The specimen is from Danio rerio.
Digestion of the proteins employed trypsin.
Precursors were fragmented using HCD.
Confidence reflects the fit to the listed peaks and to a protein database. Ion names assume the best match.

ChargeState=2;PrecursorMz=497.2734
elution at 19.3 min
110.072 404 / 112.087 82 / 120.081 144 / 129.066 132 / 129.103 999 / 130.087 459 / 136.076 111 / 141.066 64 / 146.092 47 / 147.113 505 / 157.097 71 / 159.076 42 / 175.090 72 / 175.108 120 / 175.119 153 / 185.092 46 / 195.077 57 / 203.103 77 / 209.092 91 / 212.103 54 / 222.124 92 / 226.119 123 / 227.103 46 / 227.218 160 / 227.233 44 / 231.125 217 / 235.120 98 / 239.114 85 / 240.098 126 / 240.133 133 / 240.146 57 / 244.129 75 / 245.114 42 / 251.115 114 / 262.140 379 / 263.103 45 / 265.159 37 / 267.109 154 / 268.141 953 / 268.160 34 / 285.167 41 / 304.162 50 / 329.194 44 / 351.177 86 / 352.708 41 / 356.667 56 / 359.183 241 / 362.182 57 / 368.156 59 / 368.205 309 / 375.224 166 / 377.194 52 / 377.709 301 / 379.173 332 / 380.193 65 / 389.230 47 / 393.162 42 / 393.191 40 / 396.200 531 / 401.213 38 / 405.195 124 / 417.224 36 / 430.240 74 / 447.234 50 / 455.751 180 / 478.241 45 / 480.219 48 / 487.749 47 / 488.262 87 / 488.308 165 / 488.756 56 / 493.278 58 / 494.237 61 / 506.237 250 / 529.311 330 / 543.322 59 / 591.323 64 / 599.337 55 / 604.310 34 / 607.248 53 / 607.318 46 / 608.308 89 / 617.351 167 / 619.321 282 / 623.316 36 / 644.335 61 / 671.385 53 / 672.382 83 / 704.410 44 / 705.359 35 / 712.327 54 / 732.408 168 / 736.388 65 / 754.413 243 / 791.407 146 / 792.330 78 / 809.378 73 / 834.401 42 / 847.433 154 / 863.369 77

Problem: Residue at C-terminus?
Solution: Lysine, K.

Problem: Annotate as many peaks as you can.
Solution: 147.113: y1; 262.140: y2; 375.224: y3; 488.308: y4; 617.351: y5; 754.413: y6; 377.709: y6++; 240.133: b2; 377.194: b3; 506.237: b4; 619.321: b5; 732.408: b6; 847.433: b7; 129.103: y1-H2O; 130.087: y1-NH3; 244.129: y2-H2O; 245.114: y2-NH3; 599.337: y5-H2O; 222.124: b2-H2O; 359.183: b3-H2O; 478.241: a4; 591.323: a5; 704.410: a6; 488.756: precursor-NH3++; 362.182: internal-HEL-H2O; 380.193: internal-HEL; 493.278: internal-HELL; 110.072: immonium H

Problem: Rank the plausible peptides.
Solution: (pyro)-QKHELLDK (0.99)

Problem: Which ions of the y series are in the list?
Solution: y1, y2, y3, y4, y5 and y6.

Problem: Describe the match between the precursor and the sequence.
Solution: The error is +3.2 ppm relative to the theoretical m/z of 497.2718.

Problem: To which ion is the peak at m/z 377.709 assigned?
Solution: m/z 377.709, ion y6++, the last 6 residues (HELLDK), charge 2+.

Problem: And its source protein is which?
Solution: Myosin-9a isoform X1 (myh9a, A0A8M2BD16), residues 1271 to 1278.